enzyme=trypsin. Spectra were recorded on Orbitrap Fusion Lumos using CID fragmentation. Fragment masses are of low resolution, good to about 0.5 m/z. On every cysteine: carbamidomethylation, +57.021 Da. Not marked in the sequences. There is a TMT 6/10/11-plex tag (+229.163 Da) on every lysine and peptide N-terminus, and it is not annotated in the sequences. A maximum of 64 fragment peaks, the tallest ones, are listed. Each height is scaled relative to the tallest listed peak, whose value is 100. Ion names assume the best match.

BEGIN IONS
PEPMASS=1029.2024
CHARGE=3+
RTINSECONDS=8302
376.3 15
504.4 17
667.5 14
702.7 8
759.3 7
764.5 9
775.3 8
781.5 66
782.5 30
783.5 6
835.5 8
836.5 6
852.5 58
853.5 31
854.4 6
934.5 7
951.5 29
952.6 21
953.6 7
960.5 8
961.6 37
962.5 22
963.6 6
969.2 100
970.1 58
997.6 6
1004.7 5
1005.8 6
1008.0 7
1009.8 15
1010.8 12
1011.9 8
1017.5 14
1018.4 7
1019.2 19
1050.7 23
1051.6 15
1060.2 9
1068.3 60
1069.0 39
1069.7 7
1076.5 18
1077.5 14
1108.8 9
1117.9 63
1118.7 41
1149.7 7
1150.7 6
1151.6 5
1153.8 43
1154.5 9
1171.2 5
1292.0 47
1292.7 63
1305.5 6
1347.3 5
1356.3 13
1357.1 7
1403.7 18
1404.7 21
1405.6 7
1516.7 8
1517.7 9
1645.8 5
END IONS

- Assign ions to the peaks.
  y1+ +K (376.3) | y2+ +Q (504.4) | y3+ +Y (667.5) | y4+ +N (781.5) | y5+ +A (852.5) | y6+ +V (951.5) | y7+ +V (1050.7) | y8+ +V (1149.7) | y15++ (1005.8) | b6+ (775.3) | b8+ +SV (961.6) | b9+ +D (1076.5) | b12+ +PMV (1403.7) | b12++ (702.7) | b13+ +L (1516.7) | b14+ +E (1645.8) | b16++ +QY (969.2) | b18++ +VV (1068.3) | b19++ +V (1117.9) | b22++ +ANY (1292.0) | y4-NH3+ (764.5) | y5-NH3+ (835.5) | y6-NH3+ (934.5) | b17-H2O++ (1009.8) | b19-H2O++ (1108.8) | y4+ 13C (782.5) | y5+ 13C (853.5) | y6+ 13C (952.6) | b8+ 13C (962.5) | y7+ 13C (1051.6) | b9+ 13C (1077.5) | y8+ 13C (1150.7) | b13+ 13C (1517.7)

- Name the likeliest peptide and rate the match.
  SGGDQTSVDPMVLEQYVVVANYQK (0.99)

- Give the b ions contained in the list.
  b6, b8, b9, b12, b13, b14, b16, b18, b19 and b22.

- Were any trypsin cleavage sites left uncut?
  None present.

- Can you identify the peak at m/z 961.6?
  m/z 961.6 represents b8+, namely the first 8 residues (SGGDQTSV), charge 1+.